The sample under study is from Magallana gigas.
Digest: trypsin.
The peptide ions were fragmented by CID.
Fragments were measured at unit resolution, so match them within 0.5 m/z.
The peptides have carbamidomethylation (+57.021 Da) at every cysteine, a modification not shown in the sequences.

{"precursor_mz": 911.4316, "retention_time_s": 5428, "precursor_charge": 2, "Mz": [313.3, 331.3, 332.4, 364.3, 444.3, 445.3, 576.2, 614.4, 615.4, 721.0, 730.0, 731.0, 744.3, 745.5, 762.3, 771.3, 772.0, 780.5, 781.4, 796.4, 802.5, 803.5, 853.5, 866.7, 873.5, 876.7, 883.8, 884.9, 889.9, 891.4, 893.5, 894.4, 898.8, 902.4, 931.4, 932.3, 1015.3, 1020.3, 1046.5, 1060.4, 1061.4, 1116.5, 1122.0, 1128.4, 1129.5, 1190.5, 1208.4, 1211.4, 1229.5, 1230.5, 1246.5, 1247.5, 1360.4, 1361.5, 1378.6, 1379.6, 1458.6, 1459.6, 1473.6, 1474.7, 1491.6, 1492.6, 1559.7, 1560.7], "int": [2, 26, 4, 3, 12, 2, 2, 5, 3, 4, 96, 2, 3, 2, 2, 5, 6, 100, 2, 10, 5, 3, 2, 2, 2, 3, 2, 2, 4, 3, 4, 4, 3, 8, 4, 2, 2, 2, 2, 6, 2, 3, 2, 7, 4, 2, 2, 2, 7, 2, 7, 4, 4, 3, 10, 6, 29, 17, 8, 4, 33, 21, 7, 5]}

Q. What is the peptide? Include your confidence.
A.
  YVTPDGEEEGMGIIPSK 0.99

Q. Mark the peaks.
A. 331.3 is y3, 364.3 is b3, 444.3 is y4, 445.3 is y4 M+1, 576.2 is b5, 614.4 is y6, 730.0 is y14++, 744.3 is b7-H2O, 762.3 is b7, 780.5 is y15++, 802.5 is y8, 803.5 is y8 M+1, 891.4 is b8, 902.4 is parent-H2O++, 931.4 is y9, 932.3 is y9 M+1, 1020.3 is b9, 1060.4 is y10, 1061.4 is y10 M+1, 1190.5 is b11-H2O, 1208.4 is b11, 1229.5 is y12-NH3, 1230.5 is y12-NH3 M+1, 1246.5 is y12, 1360.4 is b13-H2O, 1378.6 is b13, 1379.6 is b13 M+1, 1458.6 is y14, 1459.6 is y14 M+1, 1473.6 is b14-H2O, 1474.7 is b14-H2O M+1, 1491.6 is b14, 1492.6 is b14 M+1, 1559.7 is y15

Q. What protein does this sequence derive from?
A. Disks large-like protein 1 (A0A8W8IR75), residues 591 to 607 (not unique: other genes encoding it, 3).

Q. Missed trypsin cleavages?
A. No.

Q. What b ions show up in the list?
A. b3, b5, b7, b8, b9, b11, b13 and b14.